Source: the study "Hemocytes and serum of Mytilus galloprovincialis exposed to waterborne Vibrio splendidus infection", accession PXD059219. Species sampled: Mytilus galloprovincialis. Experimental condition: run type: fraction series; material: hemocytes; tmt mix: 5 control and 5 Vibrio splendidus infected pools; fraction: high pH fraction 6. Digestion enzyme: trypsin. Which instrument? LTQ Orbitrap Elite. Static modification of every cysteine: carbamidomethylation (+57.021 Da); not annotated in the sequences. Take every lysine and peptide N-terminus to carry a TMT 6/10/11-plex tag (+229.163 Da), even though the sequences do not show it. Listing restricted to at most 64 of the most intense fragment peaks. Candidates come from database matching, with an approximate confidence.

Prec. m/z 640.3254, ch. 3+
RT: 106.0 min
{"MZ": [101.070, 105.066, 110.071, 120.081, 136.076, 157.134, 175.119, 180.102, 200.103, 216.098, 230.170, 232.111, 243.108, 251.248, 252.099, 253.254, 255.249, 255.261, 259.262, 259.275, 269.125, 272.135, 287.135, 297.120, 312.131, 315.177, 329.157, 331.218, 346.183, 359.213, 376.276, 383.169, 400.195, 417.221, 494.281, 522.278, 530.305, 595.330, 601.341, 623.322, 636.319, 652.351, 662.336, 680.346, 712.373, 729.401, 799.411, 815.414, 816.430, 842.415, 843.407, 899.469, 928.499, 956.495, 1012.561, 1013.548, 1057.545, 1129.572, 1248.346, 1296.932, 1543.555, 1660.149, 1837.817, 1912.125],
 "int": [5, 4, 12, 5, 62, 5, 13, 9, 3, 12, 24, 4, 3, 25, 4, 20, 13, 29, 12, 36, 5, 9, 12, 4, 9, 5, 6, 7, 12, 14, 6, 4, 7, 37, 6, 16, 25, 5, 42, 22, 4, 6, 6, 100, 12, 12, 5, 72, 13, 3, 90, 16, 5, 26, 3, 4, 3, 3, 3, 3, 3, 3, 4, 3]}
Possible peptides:
1. EYTGYLM(ox)SQAIAGNR | 0.99
Modified residues: oxidation on M7
Calculated mass: 1917.9458 Da
Precursor mass error: +4.5 ppm
Backbone bonds with an ion: 13 of 14
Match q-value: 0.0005
Organism: Mytilus galloprovincialis
Order not shown by the fragments: G13-N14
Fragment matches: [(101.070, "immonium Q"), (136.076, "immonium Y"), (175.119, "y1"), (200.103, "int(QA)"), (216.098, "int(SQ)"), (230.170, "whole tag"), (243.108, "int(AGN)"), (269.125, "int(SQA-H2O)"), (272.135, "y2-NH3"), (287.135, "int(SQA)"), (329.157, "y3-NH3"), (331.218, "a1"), (346.183, "y3"), (359.213, "b1"), (400.195, "y4-NH3"), (417.221, "y4"), (494.281, "a2"), (522.278, "b2"), (530.305, "y5"), (595.330, "a3"), (601.341, "y6"), (623.322, "b3"), (652.351, "a4"), (662.336, "b4-H2O"), (680.346, "b4"), (712.373, "y7-NH3"), (729.401, "y7"), (799.411, "y8-NH3"), (815.414, "a5"), (816.430, "y8"), (843.407, "b5"), (899.469, "y9-CH4SO"), (928.499, "a6"), (956.495, "b6"), (1012.561, "y10-CH4SO")]